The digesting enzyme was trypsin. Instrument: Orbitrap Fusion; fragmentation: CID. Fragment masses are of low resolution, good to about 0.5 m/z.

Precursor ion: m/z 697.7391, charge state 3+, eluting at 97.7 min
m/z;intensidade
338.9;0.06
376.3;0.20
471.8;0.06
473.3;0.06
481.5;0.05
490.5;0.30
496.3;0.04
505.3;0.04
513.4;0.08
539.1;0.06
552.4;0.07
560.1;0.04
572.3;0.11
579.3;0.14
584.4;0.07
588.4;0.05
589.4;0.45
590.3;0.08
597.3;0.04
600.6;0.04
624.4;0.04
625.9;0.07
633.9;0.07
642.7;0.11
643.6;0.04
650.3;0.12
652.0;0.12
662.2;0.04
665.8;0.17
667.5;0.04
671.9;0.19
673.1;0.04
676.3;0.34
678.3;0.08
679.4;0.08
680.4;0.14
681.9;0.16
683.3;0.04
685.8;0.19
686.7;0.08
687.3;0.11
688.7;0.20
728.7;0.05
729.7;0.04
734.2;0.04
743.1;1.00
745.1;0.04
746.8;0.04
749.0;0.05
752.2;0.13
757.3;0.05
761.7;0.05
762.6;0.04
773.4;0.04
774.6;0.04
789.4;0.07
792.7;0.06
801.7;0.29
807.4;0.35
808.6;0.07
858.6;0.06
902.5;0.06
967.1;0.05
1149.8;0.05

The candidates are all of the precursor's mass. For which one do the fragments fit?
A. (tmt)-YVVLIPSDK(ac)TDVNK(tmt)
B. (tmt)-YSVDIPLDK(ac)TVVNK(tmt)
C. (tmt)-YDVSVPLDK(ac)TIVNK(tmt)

B, i.e. (tmt)-YSVDIPLDK(ac)TVVNK(tmt). Series b and y, matched ions: 7 for A, 13 for B and 9 for C.

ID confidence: 90%
Ion assignments:
y1+	376.3
y3+	589.4
b3+	579.3
b5+	807.4
b9++	652.0
b11++	752.2
b12++	801.7
b13++	858.6
y3-NH3+	572.3
b11-H2O++	743.1
y3+ isotope	590.3
b5+ isotope	808.6